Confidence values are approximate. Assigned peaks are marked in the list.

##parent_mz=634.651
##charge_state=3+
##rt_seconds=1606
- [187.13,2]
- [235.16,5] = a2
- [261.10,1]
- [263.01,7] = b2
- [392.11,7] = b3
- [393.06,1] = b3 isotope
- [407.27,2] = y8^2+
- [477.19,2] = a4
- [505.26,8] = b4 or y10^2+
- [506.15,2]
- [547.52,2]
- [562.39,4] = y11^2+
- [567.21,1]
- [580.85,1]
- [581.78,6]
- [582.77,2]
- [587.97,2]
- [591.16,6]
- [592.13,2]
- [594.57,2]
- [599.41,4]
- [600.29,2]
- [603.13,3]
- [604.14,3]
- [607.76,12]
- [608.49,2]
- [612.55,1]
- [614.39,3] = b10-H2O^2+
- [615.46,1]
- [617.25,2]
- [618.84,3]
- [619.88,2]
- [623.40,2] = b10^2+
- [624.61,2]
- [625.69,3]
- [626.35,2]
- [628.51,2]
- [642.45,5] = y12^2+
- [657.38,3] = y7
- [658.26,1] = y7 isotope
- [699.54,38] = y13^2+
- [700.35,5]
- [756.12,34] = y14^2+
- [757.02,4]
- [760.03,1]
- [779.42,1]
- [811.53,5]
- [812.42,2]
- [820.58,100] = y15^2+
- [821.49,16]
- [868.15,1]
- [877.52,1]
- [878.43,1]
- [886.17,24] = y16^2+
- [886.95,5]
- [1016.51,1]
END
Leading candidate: MMEINC(cam)NPVRPGLTAAK
ID confidence: 99%
Mods: carbamidomethylation on C6 | Calculated mass: 1900.9321 Da | Intensity explained: 68% | Bond coverage: 8 of 16 | Observed mass: 1900.931 Da | Order taken from the database: N7-V9, P11-K17

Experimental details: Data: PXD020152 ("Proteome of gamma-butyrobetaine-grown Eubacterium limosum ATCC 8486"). Origin (species): Eubacterium limosum. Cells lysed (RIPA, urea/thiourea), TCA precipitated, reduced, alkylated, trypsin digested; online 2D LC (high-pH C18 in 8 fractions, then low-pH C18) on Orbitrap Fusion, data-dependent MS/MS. Sample conditions: strain: ATCC 8486; genome: CP019962.1; material: cells; treatment: gamma-butyrobetaine as growth substrate; dose: 50 mM; medium: defined anaerobic low salt medium. The digesting enzyme was trypsin. Tandem mass spectra were obtained on Orbitrap Fusion. Fragment masses are of low resolution, good to about 0.5 m/z.